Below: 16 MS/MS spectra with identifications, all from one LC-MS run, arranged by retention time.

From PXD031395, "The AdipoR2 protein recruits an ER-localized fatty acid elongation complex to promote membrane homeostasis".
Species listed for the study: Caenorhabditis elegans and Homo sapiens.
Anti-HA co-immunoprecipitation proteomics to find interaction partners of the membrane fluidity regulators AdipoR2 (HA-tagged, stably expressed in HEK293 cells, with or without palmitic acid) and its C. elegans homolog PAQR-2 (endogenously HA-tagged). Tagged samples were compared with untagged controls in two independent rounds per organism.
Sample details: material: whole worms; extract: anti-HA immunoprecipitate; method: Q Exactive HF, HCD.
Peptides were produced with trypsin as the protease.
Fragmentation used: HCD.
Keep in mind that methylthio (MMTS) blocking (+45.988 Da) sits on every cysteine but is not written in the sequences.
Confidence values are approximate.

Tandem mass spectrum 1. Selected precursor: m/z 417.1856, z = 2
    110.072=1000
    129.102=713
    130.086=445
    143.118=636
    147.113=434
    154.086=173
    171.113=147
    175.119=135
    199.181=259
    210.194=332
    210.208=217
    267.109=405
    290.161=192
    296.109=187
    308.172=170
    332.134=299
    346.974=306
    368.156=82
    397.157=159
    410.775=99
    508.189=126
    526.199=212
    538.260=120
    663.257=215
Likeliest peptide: GLHETCK (99%)
Bonds covered: 5 of 6 | Species: Caenorhabditis elegans
Peak identities:
110.072	H immonium
129.102	y1-H2O
130.086	y1-NH3
143.118	a2
147.113	y1
171.113	b2
267.109	internal HE
290.161	b3-H2O
296.109	y2
308.172	b3
332.134	y5 2+
368.156	internal HET
397.157	y3
508.189	y4-H2O
526.199	y4
538.260	b5
663.257	y5

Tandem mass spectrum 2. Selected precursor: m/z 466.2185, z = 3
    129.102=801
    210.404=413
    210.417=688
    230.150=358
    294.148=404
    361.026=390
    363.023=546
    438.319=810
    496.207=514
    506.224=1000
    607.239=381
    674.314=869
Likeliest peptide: KFDDPAVQSDM[+15.9949]K (90%)
Bonds covered: 4 of 11 | Species: Caenorhabditis elegans
Peak identities:
129.102	y1-H2O
230.150	y2-CH4SO
294.148	y2
496.207	y4
506.224	b4
607.239	y5-NH3
674.314	b6

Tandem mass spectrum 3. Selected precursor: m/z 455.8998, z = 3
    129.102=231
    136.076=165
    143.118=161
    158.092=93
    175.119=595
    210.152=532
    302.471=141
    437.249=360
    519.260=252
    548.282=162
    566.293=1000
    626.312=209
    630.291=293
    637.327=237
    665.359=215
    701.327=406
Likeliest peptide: KPM[+15.9949]EQAVEYVR (99%)
Bonds covered: 5 of 10 | Species: Caenorhabditis elegans
Peak identities:
136.076	Y immonium
158.092	y1-NH3
175.119	y1
437.249	y3
548.282	y4-H2O
566.293	y4
630.291	b5
637.327	b6-CH4SO
665.359	y5
701.327	b6

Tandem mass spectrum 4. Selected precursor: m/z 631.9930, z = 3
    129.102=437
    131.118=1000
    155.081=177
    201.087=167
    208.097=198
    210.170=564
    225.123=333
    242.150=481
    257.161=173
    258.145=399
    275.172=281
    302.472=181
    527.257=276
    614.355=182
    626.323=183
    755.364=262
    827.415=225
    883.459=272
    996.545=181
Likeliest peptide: LQAENNDLLKEVHDQK (90%)
Bonds covered: 7 of 15 | Species: Caenorhabditis elegans
Peak identities:
129.102	y1-H2O
201.087	internal AE
225.123	b2-NH3
242.150	b2
257.161	y2-H2O
258.145	y2-NH3
275.172	y2
527.257	y4
626.323	y5
755.364	y6
883.459	y7
996.545	y8

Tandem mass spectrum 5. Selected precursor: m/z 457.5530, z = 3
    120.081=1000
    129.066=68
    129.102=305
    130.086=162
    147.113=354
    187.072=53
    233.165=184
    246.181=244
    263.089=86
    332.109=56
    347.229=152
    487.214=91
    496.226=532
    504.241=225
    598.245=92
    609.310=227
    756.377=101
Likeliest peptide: DKDAGQFICTVK (99%)
Bonds covered: 7 of 11 | Species: Caenorhabditis elegans
Peak identities:
120.081	F immonium
129.066	internal AG
129.102	y1-H2O
130.086	y1-NH3
147.113	y1
187.072	internal DA
246.181	y2
263.089	internal IC
347.229	y3
487.214	b5
496.226	y4
598.245	b6-NH3
609.310	y5
756.377	y6

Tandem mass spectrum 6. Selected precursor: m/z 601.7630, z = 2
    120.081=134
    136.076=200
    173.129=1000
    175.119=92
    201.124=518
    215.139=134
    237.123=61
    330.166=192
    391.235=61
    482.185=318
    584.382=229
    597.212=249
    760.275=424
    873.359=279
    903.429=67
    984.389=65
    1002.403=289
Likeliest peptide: SLELYDSCAR (99%)
Bonds covered: 6 of 9
Peak identities:
136.076	Y immonium
173.129	a2
175.119	y1
201.124	b2
330.166	b3
482.185	y4
597.212	y5
760.275	y6
873.359	y7
984.389	y8-H2O
1002.403	y8

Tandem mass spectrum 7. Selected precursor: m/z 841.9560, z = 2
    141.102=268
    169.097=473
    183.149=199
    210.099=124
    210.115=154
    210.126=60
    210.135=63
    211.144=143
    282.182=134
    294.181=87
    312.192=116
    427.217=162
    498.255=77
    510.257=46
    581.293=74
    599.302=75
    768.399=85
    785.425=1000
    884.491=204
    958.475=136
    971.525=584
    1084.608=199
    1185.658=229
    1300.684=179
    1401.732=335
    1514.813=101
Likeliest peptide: APITDTLSVPLSQQGR (99%)
Bonds covered: 8 of 15 | Species: Caenorhabditis elegans
Peak identities:
141.102	a2
169.097	b2
183.149	internal PI-CO
211.144	internal PI
282.182	b3
294.181	internal PIT-H2O
312.192	internal PIT
427.217	internal PITD
498.255	b5
581.293	b6-H2O
599.302	b6
768.399	y7-NH3
785.425	y7
884.491	y8
971.525	y9
1084.608	y10
1185.658	y11
1300.684	y12
1401.732	y13
1514.813	y14

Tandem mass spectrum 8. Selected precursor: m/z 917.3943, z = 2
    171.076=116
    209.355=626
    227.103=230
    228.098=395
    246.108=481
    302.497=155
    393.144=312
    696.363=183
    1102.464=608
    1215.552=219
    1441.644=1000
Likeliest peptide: TSGM[+15.9949]PEICQEYSGTLR (90%)
Bonds covered: 5 of 15 | Species: Homo sapiens
Peak identities:
171.076	b2-H2O
227.103	internal PE
228.098	b3-H2O
246.108	b3
393.144	b4
696.363	y6
1102.464	y9
1215.552	y10
1441.644	y12

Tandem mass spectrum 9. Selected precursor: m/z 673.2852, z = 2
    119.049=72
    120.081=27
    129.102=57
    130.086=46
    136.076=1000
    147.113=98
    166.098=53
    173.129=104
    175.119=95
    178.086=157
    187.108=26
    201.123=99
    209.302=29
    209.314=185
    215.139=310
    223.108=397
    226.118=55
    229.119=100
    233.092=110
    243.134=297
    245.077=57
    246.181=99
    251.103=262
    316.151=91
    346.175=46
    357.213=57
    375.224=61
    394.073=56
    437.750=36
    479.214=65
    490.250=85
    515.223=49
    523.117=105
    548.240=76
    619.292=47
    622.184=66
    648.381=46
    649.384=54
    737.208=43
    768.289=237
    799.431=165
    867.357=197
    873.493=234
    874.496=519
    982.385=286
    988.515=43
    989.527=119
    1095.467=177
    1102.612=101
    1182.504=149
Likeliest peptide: YSLDVCEDEVK (99%)
Bonds covered: 10 of 10 | Species: Caenorhabditis elegans
Peak identities:
129.102	y1-H2O
130.086	y1-NH3
136.076	Y immonium
147.113	y1
173.129	internal SL-CO
201.123	internal SL
223.108	a2
229.119	internal LD
233.092	b2-H2O
245.077	internal ED
246.181	y2
251.103	b2
316.151	internal SLD
346.175	b3-H2O
357.213	y3-H2O
375.224	y3
394.073	internal CED
479.214	b4
490.250	y4
523.117	internal CEDE
548.240	y9 2+
619.292	y5
768.289	y6
867.357	y7
982.385	y8
1095.467	y9
1182.504	y10

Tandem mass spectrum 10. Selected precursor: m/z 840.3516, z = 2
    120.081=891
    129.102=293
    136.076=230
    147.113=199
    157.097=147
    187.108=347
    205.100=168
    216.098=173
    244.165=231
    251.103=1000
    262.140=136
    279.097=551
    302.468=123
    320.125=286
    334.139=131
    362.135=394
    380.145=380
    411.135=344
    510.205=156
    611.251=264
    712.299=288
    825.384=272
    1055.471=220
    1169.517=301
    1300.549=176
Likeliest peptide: DYTMNTELTTVCDK (99%)
Bonds covered: 11 of 13 | Species: Caenorhabditis elegans
Peak identities:
129.102	y1-H2O
136.076	Y immonium
147.113	y1
216.098	internal NT
251.103	a2
262.140	y2
279.097	b2
362.135	b3-H2O
380.145	b3
411.135	y3
510.205	y4
611.251	y5
712.299	y6
825.384	y7
1055.471	y9
1169.517	y10
1300.549	y11

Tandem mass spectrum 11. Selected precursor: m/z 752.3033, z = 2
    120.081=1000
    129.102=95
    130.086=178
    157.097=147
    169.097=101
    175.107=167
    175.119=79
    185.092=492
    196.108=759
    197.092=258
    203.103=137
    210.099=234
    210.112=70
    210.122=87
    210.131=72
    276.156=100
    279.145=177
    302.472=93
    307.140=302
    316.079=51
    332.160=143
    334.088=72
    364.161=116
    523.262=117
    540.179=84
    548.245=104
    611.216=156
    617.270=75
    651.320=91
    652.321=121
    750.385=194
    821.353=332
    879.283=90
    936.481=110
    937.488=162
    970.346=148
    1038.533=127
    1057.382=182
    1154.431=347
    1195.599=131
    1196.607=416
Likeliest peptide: TTFPSCPLACDEK (99%)
Bonds covered: 8 of 12 | Species: Caenorhabditis elegans
Peak identities:
120.081	F immonium
129.102	y1-H2O
130.086	y1-NH3
175.107	a2
185.092	b2-H2O
203.103	b2
276.156	y2
316.079	internal PSC-H2O
332.160	b3-H2O
334.088	internal PSC
540.179	y4
611.216	y5
821.353	y7
970.346	y8
1057.382	y9
1154.431	y10

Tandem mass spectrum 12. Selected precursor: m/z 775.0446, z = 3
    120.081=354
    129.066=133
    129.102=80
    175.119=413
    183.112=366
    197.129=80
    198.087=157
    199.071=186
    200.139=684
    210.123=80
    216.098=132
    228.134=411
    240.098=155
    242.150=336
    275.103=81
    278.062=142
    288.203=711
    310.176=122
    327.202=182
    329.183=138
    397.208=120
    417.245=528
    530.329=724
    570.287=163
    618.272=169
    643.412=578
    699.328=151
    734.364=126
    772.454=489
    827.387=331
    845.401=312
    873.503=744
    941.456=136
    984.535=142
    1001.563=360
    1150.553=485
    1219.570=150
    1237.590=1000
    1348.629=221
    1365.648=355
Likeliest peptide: QVVSSSEQLQSCQTEIIELR (99%)
Bonds covered: 14 of 19
Peak identities:
175.119	y1
198.087	internal QS-H2O
200.139	a2
210.123	b2-H2O
216.098	internal QS
228.134	b2
242.150	internal QL
278.062	internal CQ
288.203	y2
310.176	b3-NH3
327.202	b3
329.183	internal LQS
397.208	b4-NH3
417.245	y3
530.329	y4
570.287	b6-H2O
643.412	y5
699.328	b7-H2O
772.454	y6
827.387	b8-H2O
845.401	b8
873.503	y7
941.456	b9-NH3
984.535	y8-NH3
1001.563	y8
1150.553	y9
1219.570	y10-H2O
1237.590	y10
1348.629	y11-NH3
1365.648	y11

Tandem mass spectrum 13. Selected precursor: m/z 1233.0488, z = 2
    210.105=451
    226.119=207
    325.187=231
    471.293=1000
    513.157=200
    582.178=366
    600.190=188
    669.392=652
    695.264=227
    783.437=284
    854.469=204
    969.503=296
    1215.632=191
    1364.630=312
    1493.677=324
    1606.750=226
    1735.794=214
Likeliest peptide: QNDDGSLELECFVDANPTPQVK (90%)
Bonds covered: 10 of 21 | Species: Caenorhabditis elegans
Peak identities:
226.119	internal PQ
325.187	internal PQV
471.293	y4
513.157	b5-NH3
600.190	b6-NH3
669.392	y6
783.437	y7
854.469	y8
969.503	y9
1215.632	y11
1364.630	y12
1493.677	y13
1606.750	y14
1735.794	y15

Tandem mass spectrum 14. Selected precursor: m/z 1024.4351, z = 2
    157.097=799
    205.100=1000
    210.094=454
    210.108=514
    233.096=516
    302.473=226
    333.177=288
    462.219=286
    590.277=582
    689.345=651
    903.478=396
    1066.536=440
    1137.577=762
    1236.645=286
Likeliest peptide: TMEGDCEVAYTIVQEGEK (99%)
Bonds covered: 9 of 17
Peak identities:
205.100	a2
233.096	b2
333.177	y3
462.219	y4
590.277	y5
689.345	y6
903.478	y8
1066.536	y9
1137.577	y10
1236.645	y11

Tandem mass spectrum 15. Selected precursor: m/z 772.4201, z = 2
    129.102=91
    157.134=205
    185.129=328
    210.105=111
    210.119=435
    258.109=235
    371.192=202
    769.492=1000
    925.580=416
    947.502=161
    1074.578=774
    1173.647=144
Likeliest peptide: LAADVCGVPTIIVAR (90%)
Bonds covered: 5 of 14 | Species: Caenorhabditis elegans
Peak identities:
157.134	a2
185.129	b2
258.109	internal AAD
371.192	b4
769.492	y7
925.580	y9
1074.578	y10
1173.647	y11

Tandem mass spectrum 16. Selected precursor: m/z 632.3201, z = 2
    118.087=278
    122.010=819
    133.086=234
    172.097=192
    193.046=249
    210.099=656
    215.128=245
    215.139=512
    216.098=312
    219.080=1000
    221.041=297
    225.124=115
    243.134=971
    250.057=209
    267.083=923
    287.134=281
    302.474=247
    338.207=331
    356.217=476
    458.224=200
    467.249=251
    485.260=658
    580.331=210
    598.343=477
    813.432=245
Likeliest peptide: ELIEIISGAACV (99%)
Bonds covered: 6 of 11 | Species: Caenorhabditis elegans
Peak identities:
118.087	y1
193.046	internal AC-CO
215.139	a2
216.098	internal SGA
221.041	internal AC
225.124	b2-H2O
243.134	b2
267.083	y2
287.134	internal SGAA
338.207	b3-H2O
356.217	b3
467.249	b4-H2O
485.260	b4
580.331	b5-H2O
598.343	b5